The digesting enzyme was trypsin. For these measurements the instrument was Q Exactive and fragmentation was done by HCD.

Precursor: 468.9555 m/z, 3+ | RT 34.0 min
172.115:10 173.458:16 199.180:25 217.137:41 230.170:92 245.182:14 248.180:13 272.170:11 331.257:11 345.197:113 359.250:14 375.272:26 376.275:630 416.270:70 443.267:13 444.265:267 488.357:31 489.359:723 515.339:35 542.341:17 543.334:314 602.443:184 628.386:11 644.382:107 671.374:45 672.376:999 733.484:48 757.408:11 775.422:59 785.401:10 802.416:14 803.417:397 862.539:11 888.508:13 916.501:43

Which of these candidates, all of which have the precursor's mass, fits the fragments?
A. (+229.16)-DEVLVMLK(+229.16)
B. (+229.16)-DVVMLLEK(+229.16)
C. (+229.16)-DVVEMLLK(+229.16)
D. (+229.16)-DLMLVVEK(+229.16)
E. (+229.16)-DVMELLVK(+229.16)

The answer is C, (+229.16)-DVVEMLLK(+229.16).

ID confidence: 99%
Peak labels: 376.275 is y1 | 489.359 is y2 | 245.182 is y2^2 | 602.443 is y3 | 733.484 is y4 | 345.197 is b1 | 444.265 is b2 | 543.334 is b3 | 672.376 is b4 | 803.417 is b5 | 916.501 is b6 | 359.250 is y1-NH3 | 785.401 is b5-H2O | 416.270 is a2 | 515.339 is a3 | 644.382 is a4 | 775.422 is a5 | 888.508 is a6 | 230.170 is cleaved tag